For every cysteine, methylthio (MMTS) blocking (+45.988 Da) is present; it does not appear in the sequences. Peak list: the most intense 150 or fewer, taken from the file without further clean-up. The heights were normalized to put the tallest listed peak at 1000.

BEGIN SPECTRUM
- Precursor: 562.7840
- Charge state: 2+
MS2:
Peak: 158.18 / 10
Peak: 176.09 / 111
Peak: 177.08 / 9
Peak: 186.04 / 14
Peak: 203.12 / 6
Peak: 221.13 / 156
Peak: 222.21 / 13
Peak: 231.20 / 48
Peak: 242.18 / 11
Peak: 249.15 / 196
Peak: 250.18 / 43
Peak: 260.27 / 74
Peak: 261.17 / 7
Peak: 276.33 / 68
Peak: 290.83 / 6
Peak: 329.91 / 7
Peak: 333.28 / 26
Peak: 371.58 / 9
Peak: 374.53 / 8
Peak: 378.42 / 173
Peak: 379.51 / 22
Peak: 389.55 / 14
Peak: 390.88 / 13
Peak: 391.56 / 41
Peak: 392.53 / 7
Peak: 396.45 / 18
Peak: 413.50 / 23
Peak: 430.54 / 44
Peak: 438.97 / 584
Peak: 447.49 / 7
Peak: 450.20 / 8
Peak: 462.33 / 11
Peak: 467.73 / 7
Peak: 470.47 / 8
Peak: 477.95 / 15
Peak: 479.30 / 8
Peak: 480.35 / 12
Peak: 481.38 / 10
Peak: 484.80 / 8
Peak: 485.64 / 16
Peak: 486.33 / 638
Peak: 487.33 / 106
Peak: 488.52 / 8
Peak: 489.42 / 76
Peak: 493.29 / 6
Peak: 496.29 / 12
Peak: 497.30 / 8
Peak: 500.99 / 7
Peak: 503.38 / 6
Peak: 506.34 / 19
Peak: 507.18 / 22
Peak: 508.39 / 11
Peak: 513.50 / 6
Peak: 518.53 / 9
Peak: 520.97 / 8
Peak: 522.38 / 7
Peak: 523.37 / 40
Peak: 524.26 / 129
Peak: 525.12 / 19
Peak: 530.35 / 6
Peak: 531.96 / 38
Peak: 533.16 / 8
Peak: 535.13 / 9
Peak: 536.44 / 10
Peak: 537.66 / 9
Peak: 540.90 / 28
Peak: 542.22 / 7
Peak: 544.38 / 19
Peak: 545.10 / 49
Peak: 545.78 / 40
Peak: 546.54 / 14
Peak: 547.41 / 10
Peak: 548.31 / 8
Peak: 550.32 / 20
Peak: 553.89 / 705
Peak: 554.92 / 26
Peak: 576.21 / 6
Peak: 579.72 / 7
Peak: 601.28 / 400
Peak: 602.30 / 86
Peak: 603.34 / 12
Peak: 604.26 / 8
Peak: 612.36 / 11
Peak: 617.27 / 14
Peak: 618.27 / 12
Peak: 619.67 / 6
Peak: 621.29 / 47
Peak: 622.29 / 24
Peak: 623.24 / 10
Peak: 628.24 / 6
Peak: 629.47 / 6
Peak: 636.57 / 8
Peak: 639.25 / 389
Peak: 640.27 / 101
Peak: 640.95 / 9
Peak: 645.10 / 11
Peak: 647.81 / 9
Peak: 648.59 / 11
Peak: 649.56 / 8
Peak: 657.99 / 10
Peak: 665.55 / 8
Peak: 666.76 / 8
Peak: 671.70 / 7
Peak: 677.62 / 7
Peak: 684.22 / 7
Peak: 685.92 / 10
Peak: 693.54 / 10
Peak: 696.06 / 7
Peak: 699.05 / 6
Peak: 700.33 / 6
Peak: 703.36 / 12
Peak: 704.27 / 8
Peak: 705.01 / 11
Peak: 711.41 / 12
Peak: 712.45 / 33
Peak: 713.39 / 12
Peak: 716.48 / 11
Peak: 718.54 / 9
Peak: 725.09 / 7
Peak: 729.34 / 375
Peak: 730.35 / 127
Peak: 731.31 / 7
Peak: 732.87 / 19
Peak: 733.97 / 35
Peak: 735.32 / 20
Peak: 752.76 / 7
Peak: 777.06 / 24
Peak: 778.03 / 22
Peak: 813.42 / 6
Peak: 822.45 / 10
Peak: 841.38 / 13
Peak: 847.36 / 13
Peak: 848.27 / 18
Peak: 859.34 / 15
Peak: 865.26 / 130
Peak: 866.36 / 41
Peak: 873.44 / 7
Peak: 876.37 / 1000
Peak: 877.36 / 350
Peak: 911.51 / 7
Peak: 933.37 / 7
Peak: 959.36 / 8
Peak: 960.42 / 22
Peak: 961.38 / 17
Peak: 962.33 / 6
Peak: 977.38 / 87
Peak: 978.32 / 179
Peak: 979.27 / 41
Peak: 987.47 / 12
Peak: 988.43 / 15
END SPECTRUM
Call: FTFQDPEIK
Est. probability: 0.99
Monoisotopic mass: 1123.5550 Da
Mass error: -1.4 ppm
Explained intensity: 76%
Organism: Bemisia tabaci
Measured neutral mass: 1123.553 Da
Residues whose order the peaks leave open: P6-E7
Identified fragments:
y7: 876.37
p-H2O++: 553.89
y4: 486.33
y7++: 438.97
y5: 601.28
b5: 639.25
y6: 729.34
y7 iso1: 877.36
b2: 249.15
b8: 978.32
a2: 221.13
b7: 865.26
b4: 524.26
y6 iso1: 730.35
y4 iso1: 487.33
b5 iso1: 640.27
y8: 977.38
y5 iso1: 602.30
y8++: 489.42
y2: 260.27
b2-H2O: 231.20
b5-H2O: 621.29
b7 iso1: 866.36
b8 iso1: 979.27
y6-NH3: 712.45
b4-NH3: 507.18
b4 iso1: 525.12
y6-NH3 iso1: 713.39

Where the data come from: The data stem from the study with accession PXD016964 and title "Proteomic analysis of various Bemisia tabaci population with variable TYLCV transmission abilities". The sample was taken from Bemisia tabaci. The sample: material: whole adult insects; medium: cotton seedlings. Digestion was done with trypsin. The spectra were recorded on LTQ Orbitrap Velos. Expect fragment mass errors of up to 0.5 m/z.